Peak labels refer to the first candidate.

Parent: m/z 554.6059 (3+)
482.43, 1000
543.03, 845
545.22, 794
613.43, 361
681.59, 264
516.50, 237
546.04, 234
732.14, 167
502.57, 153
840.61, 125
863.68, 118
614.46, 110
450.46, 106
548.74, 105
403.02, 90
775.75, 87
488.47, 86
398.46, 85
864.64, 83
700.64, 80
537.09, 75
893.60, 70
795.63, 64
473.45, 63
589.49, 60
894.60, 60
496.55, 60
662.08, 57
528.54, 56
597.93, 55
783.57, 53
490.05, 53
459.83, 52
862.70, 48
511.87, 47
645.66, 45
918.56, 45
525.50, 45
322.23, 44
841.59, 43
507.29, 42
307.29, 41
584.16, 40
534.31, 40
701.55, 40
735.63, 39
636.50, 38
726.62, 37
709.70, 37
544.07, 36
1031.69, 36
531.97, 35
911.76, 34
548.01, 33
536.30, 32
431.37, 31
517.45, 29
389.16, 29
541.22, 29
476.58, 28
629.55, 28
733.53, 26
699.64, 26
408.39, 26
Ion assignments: 322.23 [y2 +FR]; 450.46 [y3 +Q]; 613.43 [y4 +Y]; 726.62 [y5 +L]; 783.57 [y6 +G]; 840.61 [y7 +G]; 528.54 [y10^2 +GSA]; 398.46 [y11^3 +H]; 645.66 [y12^2 +P]; 525.50 [b11^2]; 403.02 [b8-H2O^2]; 516.50 [b11-H2O^2]; 548.74 [parent-H2O^3]; 614.46 [y4+i]; 841.59 [y7+i]
Plausible peptides:
* EDKPHGSAGGLYQFR: firm
PTMs: none | Chemical formula: C73H108N22O23 | Calculated mass: 1660.7958 Da | Precursor error: +0.1 ppm | Matched intensity: 22% | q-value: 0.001

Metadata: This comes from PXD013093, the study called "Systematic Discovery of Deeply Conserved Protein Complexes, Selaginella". Organism: Selaginella moellendorffii. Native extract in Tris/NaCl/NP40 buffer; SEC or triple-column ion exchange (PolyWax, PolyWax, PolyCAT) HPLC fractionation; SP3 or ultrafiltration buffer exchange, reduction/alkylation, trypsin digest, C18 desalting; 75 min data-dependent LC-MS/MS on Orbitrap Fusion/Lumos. Experimental condition: run type: fraction series; material: green tissue; extract: native protein extract, size exclusion chromatography; fraction: SEC fraction 26. Protein cleavage by trypsin. The instrument in this experiment was Orbitrap Fusion Lumos. Fragment m/z values are accurate only to about 0.5.